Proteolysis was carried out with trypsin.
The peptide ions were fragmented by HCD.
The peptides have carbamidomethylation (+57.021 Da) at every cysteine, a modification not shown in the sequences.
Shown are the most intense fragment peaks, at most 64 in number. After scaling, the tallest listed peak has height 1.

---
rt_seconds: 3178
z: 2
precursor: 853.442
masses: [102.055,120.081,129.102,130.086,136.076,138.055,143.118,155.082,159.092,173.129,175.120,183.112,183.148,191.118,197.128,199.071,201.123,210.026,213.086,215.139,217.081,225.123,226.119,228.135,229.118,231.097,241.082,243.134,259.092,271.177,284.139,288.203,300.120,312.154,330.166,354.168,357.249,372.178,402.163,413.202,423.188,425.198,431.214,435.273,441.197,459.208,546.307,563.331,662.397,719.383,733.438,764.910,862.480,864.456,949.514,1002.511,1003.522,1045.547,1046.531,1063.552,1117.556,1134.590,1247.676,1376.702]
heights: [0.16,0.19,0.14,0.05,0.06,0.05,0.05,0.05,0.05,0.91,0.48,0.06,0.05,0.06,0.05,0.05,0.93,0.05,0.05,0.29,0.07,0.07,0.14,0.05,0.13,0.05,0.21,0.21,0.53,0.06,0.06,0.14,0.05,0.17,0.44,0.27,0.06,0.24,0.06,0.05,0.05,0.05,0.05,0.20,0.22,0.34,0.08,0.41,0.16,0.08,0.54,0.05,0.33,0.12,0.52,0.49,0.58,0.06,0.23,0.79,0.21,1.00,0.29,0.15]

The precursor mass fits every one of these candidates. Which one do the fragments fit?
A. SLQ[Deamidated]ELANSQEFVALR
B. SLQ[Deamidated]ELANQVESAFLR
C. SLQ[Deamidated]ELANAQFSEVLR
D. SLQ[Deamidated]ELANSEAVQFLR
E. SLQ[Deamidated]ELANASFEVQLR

Selected: D, SLQ[Deamidated]ELANSEAVQFLR. Compare the matched b and y ions: 11 for A, 11 for B, 10 for C, 14 for D and 10 for E.

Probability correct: 0.99
Annotated peaks: 1134.590 y10; 201.123 b2; 173.129 a2; 1063.552 y9; 733.438 y6; 259.092 internal-Q[Deamidated]E; 949.514 y8; 175.120 y1; 330.166 b3; 563.331 y4; 459.208 b4; 862.480 y7; 1247.676 y11; 215.139 internal-LQ[Deamidated]-CO; 354.168 internal-LQ[Deamidated]E-H2O; 372.178 internal-LQ[Deamidated]E; 1046.531 y9-NH3; 441.197 b4-H2O; 241.082 internal-Q[Deamidated]E-H2O; 1117.556 y10-NH3; 243.134 internal-LQ[Deamidated]; 435.273 y3; 120.081 immonium F; 312.154 b3-H2O; 662.397 y5; 102.055 immonium E; 288.203 y2; 546.307 y4-NH3; 217.081 internal-SE; 402.163 internal-ANSE; 271.177 y2-NH3; 1045.547 y9-H2O; 183.112 b2-H2O; 231.097 internal-Q[Deamidated]E-CO; 228.135 internal-VQ; 199.071 internal-SE-H2O; 431.214 a4